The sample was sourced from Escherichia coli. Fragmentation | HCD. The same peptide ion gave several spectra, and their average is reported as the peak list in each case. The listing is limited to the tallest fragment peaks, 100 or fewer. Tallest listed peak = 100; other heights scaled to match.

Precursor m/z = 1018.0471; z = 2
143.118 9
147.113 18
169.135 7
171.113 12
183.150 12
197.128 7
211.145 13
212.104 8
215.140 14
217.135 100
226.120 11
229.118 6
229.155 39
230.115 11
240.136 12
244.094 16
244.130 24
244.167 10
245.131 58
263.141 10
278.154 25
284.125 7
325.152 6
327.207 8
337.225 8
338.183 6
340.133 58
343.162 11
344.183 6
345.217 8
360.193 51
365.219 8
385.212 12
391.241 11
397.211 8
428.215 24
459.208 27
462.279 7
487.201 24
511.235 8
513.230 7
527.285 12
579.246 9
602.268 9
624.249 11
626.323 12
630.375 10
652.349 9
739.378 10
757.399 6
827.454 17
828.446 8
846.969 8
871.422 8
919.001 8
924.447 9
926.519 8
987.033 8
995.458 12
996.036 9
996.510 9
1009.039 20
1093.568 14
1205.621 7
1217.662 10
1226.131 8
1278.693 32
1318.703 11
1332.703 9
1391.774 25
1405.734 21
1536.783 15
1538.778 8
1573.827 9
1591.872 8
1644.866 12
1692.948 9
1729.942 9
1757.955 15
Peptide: ENVTSIIGNGVVLSPAALMK with a sodium ion in place of a proton (+21.982 Da) (unlocalised), probability 0.90
Protein match: Adenylosuccinate synthetase (purA, P0A7D4); Location: 63-82; Taxon: Escherichia coli
Peak identities: y1 at 147.113, y2 at 278.154, y3 at 391.241, y4 at 462.279, y6 at 630.375, prec-H2O(2+) at 1009.039, b12 at 1205.621, b13 at 1318.703, b14 at 1405.734, b16 at 1573.827, b17 at 1644.866, a18 at 1729.942, b18 at 1757.955